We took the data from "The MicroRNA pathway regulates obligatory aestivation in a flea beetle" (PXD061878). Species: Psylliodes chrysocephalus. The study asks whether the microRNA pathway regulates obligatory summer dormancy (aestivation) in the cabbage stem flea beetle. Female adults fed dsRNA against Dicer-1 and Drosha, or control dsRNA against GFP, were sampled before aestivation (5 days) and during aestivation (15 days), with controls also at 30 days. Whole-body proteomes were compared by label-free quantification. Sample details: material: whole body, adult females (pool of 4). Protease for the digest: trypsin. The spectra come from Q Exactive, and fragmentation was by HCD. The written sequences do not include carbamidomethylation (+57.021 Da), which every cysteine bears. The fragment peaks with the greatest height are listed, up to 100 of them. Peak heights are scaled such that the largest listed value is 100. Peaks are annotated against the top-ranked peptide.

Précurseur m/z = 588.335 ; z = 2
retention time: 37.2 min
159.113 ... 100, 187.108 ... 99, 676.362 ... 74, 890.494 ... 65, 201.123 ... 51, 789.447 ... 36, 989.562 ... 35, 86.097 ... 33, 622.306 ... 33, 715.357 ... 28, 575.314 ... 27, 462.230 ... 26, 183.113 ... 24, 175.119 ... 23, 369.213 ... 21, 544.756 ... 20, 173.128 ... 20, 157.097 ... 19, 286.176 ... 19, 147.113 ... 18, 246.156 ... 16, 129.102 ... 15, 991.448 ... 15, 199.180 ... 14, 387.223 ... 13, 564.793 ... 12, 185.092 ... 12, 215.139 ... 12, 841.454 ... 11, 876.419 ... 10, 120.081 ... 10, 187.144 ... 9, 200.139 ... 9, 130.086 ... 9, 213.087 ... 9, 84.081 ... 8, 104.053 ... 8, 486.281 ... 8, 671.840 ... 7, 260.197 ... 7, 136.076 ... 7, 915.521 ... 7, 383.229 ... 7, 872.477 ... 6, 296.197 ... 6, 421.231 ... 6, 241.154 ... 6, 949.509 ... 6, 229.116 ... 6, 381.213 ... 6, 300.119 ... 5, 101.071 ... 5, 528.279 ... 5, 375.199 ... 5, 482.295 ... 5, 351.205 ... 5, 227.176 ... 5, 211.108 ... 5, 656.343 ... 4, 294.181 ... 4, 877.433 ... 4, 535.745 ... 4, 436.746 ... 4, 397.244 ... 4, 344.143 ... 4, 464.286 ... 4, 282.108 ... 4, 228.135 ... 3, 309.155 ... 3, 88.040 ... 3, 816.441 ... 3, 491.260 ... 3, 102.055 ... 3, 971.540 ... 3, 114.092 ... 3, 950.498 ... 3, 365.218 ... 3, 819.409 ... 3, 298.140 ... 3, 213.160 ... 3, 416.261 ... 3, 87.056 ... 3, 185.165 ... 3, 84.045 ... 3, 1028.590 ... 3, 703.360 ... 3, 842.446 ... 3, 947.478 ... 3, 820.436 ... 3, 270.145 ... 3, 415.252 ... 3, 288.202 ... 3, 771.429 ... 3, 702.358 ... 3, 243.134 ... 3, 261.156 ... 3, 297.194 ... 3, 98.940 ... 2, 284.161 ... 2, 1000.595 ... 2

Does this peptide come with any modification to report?
No modification to report.

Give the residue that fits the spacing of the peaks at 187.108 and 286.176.
It works out to 99.068, which fits valine (V) (residue mass 99.068).

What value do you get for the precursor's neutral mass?
The expression (m/z − 1.00728) × 2 evaluates to 1174.655 Da.

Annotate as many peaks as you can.
159.113 a2
187.108 b2
676.362 y6
890.494 y8
201.123 VT internal
789.447 y7
989.562 y9
86.097 imm L/I
575.314 y5
462.230 y4
183.113 VT-H2O internal
175.119 y1
369.213 b4-H2O
173.128 VT-CO internal
286.176 b3
246.156 y2
387.223 b4
215.139 TL internal
187.144 TL-CO internal
486.281 y9-H2O^2+
872.477 y8-H2O
375.199 y3
482.295 b5-H2O
436.746 y8-H2O^2+
102.055 imm E
84.045 imm E-H2O
415.252 VTLT internal
771.429 y7-H2O

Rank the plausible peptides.
SVVTLTISEAR
Assignment confidence: almost certain
Probably co-isolated: SPDGYQFSFK, charge 2, m/z 588.27; its peaks: y1 147.113, b2 185.092, y2 294.181, b3 300.119, y3 381.213, y4 528.279, y5 656.343, y6 819.409, y7 876.419, y8 991.448